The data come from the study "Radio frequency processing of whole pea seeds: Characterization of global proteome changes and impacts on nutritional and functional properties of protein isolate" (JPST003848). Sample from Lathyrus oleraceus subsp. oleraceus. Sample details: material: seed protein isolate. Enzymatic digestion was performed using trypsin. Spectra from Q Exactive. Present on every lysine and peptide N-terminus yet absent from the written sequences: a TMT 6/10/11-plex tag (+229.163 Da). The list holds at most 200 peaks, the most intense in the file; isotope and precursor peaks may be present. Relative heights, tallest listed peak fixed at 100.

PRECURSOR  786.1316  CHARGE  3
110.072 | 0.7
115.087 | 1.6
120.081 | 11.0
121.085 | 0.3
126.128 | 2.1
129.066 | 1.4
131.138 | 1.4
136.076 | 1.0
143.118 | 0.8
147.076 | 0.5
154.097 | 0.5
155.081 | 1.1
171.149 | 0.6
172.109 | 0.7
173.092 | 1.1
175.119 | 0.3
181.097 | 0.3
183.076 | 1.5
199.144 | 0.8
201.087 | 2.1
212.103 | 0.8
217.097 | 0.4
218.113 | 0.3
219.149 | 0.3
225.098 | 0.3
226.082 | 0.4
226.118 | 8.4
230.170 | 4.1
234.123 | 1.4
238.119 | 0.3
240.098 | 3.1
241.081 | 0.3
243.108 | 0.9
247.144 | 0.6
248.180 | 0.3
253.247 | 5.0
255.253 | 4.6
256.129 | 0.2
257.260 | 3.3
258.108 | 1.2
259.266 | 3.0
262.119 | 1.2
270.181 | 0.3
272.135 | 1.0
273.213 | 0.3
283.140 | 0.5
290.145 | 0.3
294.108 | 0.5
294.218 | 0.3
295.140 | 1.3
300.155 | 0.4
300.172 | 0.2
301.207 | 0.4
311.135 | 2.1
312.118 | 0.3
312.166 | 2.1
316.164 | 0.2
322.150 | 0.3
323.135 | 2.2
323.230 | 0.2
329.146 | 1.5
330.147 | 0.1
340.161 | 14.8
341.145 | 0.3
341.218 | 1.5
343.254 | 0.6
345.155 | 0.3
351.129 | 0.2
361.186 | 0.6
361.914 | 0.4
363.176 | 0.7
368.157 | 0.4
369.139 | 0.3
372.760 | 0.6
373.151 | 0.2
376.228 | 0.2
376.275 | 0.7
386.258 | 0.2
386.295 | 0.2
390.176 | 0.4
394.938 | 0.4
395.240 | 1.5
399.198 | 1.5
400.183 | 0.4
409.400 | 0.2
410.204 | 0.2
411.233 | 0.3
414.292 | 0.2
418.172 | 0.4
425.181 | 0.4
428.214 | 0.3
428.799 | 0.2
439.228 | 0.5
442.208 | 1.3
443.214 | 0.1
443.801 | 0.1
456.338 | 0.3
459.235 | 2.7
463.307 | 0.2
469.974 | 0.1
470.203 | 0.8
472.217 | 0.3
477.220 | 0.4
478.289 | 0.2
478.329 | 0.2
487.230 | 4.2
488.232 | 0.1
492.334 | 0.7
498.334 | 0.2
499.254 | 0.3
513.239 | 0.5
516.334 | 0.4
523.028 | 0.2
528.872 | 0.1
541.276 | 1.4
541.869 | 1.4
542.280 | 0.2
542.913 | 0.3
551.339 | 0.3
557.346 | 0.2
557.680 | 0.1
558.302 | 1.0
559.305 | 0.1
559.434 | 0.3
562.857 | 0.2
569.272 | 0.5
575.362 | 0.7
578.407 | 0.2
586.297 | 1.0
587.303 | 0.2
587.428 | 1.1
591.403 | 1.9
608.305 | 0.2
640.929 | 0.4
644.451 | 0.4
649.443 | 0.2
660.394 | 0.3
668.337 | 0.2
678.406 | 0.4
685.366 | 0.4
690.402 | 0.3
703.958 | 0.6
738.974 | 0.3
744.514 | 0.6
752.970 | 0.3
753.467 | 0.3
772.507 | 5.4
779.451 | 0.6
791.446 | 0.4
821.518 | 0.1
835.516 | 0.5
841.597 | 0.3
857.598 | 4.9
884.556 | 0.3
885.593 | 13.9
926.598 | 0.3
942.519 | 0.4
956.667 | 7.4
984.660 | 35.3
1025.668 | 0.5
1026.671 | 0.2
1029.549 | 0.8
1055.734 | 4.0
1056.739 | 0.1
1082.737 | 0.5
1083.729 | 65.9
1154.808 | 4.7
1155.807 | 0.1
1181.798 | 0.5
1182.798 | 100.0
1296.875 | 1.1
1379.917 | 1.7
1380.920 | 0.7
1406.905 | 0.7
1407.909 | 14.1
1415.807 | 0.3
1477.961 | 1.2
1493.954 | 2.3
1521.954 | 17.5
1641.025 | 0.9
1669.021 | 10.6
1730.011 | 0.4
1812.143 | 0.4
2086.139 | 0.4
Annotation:
- y2, 147.076
- b1, 587.428
- b1^2, 294.218
- b2, 644.451
- b3, 772.507
- b4, 885.593
- b5, 984.660
- b6, 1083.729
- b7, 1182.798
- b9, 1407.909
- b10, 1521.954
- b11, 1669.021
- b12^2, 884.556
- y2-18, 129.066
- y3-17, 258.108
- y5-18, 472.217
- b10-17^2, 752.970
- a1, 559.434
- a3, 744.514
- a4, 857.598
- a5, 956.667
- a6, 1055.734
- a7, 1154.808
- a9, 1379.917
- a10, 1493.954
- a11, 1641.025
- internal-VV-28, 171.149
- internal-VV, 199.144
- internal-FV-28, 219.149
- internal-PQ, 226.118
- internal-NF-28, 234.123
- internal-QN, 243.108
- internal-FV, 247.144
- internal-NF, 262.119
- internal-PQN, 340.161
- internal-QLV, 341.218
- internal-NFV, 361.186
- internal-QNF, 390.176
- internal-VPQN, 439.228
- internal-PQNF, 487.230
- internal-PQNFV, 586.297
- internal-PQNFVV, 685.366
- Imm-F, 120.081
- whole tag, 230.170
- reporter ion, 126.128
- reporter ion, 131.138
- Imm-F 13C, 121.085
- internal-PQNF 13C, 488.232
- internal-PQNFV 13C, 587.303
- b10-17^2 13C, 753.467
- a6 13C, 1056.739
- a7 13C, 1155.807
- a9 13C, 1380.920
Top candidate: KGQLVVVPQNFVVSQQAG (confidence 99%)
PTMs: only the fixed ones | Precursor error: +2.1 ppm | Explained intensity: 80% | Bond coverage: 12 of 17 | Source protein: Cupin type-1 domain-containing protein (KIW84_061704, A0A9D4W4Y0) | Organism: Pisum sativum | Measured neutral mass: 2355.373 Da | Termini: one end was not made by the enzyme